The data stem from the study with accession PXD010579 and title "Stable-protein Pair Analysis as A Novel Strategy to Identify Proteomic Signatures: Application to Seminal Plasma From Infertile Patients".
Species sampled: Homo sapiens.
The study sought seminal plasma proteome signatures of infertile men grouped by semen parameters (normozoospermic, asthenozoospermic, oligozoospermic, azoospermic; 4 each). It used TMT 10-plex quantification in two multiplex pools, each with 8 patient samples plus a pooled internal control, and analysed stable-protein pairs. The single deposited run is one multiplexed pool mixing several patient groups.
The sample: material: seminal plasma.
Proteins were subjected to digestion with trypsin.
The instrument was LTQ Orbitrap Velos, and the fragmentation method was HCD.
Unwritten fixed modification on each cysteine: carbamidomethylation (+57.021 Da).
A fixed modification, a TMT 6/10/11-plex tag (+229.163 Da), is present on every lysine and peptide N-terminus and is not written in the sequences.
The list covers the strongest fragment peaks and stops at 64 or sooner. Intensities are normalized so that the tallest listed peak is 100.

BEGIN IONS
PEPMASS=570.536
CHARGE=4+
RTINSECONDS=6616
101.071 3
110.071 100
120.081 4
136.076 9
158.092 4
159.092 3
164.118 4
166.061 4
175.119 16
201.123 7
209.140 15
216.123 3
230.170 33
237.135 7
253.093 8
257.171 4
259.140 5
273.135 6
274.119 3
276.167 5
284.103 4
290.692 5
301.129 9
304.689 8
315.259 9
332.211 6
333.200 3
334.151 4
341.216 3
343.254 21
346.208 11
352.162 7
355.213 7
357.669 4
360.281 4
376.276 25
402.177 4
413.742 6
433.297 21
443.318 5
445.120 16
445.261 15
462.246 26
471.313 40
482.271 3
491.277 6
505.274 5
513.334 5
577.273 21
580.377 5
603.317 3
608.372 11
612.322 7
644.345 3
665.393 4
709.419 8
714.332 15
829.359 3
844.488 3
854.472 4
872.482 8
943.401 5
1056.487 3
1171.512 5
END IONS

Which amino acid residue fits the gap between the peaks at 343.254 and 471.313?
The difference is 128.059, which corresponds to glutamine (Q), residue mass 128.059.

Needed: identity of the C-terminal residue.
Arginine, i.e. R.

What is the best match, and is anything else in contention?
{"IQHTYHVDINDHDWTR": "99%"}

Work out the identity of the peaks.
{"110.071": "H immonium", "471.313": "b2", "230.170": "tag ion", "462.246": "y3", "343.254": "b1", "577.273": "y4", "175.119": "y1", "714.332": "y5", "209.140": "internal HV-CO", "346.208": "b4-H2O++", "608.372": "b3", "136.076": "Y immonium", "301.129": "internal YH", "315.259": "a1", "709.419": "b4", "872.482": "b5", "253.093": "internal DH", "304.689": "b3++", "355.213": "b4++", "612.322": "b8++", "352.162": "internal HVD", "237.135": "internal HV", "273.135": "internal YH-CO", "580.377": "a3", "276.167": "y2", "943.401": "y7", "1171.512": "y9", "443.318": "a2", "505.274": "b6++", "259.140": "y2-NH3", "158.092": "y1-NH3", "854.472": "b5-H2O", "357.669": "y5++", "402.177": "internal HTY", "1056.487": "y8", "101.071": "Q immonium", "829.359": "y6", "844.488": "a5", "603.317": "b8-H2O++", "159.092": "W immonium"}

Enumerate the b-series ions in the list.
b1, b2, b3, b4, b5, b6 and b8.